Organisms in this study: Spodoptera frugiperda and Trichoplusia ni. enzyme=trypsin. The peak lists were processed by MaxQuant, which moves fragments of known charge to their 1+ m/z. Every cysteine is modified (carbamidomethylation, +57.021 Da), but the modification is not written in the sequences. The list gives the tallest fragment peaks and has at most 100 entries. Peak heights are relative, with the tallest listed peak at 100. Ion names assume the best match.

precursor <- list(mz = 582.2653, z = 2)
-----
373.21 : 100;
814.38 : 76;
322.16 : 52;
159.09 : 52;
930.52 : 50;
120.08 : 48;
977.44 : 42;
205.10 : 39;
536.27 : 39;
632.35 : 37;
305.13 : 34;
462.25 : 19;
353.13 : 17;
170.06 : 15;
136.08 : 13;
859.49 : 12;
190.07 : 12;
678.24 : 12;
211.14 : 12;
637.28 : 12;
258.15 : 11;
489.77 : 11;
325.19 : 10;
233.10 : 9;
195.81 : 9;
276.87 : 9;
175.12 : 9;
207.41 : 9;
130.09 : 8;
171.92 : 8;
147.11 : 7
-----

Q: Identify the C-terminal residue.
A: The residue is lysine (K).

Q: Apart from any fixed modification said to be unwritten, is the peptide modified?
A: No reportable modification.

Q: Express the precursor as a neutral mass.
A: (m/z − 1.00728) × 2 = 1162.516 Da.

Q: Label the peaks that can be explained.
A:
| m/z | ion |
|---|---|
| 147.11 | y1 +K |
| 373.21 | y3 +PE |
| 536.27 | y4 +Y |
| 814.38 | y6 +FM |
| 977.44 | y7 +Y |
| 130.09 | y1-NH3 |
| 258.15 | y2-H2O |
| 322.16 | a2 |
| 120.08 | imm F |
| 136.08 | imm Y |
| 159.09 | imm W |

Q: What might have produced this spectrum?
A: WYFMYPEK
Certainty: 0.99

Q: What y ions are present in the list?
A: y1, y3, y4, y6 and y7.